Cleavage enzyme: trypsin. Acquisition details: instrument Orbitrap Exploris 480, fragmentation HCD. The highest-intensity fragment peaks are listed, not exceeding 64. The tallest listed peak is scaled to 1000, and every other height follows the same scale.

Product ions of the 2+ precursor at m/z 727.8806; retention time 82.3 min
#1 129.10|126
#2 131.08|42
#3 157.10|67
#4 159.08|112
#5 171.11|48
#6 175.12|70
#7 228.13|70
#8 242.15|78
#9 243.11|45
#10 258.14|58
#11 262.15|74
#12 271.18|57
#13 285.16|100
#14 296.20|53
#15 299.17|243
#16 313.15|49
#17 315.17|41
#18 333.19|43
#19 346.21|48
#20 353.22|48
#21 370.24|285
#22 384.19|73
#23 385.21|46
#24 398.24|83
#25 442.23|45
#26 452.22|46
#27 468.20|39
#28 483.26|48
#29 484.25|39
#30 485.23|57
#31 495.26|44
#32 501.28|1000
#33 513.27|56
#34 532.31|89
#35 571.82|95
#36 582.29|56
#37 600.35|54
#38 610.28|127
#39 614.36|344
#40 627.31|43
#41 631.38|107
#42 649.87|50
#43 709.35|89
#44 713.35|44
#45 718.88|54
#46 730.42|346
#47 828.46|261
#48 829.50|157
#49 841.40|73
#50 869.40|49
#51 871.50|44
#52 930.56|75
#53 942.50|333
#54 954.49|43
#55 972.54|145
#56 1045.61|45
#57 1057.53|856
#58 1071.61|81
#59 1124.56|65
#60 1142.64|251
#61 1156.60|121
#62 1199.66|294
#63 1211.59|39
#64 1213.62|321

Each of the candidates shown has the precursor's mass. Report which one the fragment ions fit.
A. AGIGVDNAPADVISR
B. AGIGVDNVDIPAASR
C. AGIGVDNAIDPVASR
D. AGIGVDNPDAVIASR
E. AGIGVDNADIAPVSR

Answer: B
For the b and y ions, the match counts are 12 for A, 17 for B, 13 for C, 13 for D and 12 for E.

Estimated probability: 99%
What each peak is: 501.28: y5; 1057.53: y10; 614.36: y6; 942.50: y9; 1213.62: y12; 370.24: a5; 828.46: y8; 299.17: b4; 610.28: b7-NH3; 129.10: int. GV-CO; 1156.60: y11; 159.08: int. AS; 709.35: b8-NH3; 398.24: b5; 242.15: b3; 262.15: y2; 841.40: b9; 228.13: int. GIG; 175.12: y1; 157.10: int. GV; 271.18: a4; 513.27: b6; 718.88: prec-H2O²⁺; 353.22: int. IPAA; 171.11: int. GI; 385.21: int. IGVD; 442.23: int. NVDI; 495.26: b6-H2O; 954.49: b10; 333.19: y3; 627.31: b7; 131.08: int. AS-CO; 484.25: y5-NH3